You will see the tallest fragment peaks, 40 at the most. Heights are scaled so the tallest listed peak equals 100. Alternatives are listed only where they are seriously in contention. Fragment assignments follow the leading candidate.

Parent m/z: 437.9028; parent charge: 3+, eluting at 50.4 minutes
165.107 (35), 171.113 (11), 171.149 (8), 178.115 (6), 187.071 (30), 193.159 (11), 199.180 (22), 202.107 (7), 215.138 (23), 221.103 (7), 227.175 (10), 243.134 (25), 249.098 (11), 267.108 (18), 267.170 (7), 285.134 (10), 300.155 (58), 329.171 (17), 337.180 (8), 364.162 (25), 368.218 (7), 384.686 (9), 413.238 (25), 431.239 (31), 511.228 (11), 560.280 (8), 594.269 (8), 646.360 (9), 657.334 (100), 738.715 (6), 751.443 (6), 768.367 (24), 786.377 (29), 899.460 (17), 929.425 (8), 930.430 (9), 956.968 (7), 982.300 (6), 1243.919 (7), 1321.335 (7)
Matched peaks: 431.24 (y3), 560.28 (y4), 657.33 (y5), 329.17 (y5^2+), 786.38 (y6), 899.46 (y7), 171.11 (b2), 300.16 (b3), 413.24 (b4), 768.37 (y6-18), 384.69 (y6-18^2+), 187.07 (internal GE), 199.18 (internal LL-28), 215.14 (internal EL-28), 227.18 (internal LL), 243.13 (internal EL), 249.10 (internal EH-18), 267.11 (internal EH), 285.13 (internal HF), 364.16 (internal PEH), 511.23 (internal PEHF)
Sequence: LGELLEPEHFK [near certain]
Formula: C61H94N14O18 | Mass error: -0.4 ppm | Protein match: Adenylosuccinate synthetase (purA, A0A2K8U9X3) | Location: 149-159 | Neutral mass: 1310.687 Da | Order taken from the database: L1-G2, H9-K11

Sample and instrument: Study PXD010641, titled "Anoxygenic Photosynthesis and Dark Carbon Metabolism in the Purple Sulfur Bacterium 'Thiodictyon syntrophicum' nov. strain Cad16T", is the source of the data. The sample was sourced from Candidatus Thiodictyon syntrophicum str. Cad16. Cell pellets lysed in sodium deoxycholate, sonicated, digested with iST kit; nanoLC C18 column, Q Exactive DDA, label-free quantification with MaxQuant. Sample conditions: strain: Cad16T; genome: GCA_002813775.1; material: cells from in situ dialysis bag culture; medium: autotrophic Pfennig's medium II; setting: Lake Cadagno chemocline, in situ. Peptides were produced with trypsin as the protease. Spectra from Q Exactive, fragmentation method HCD.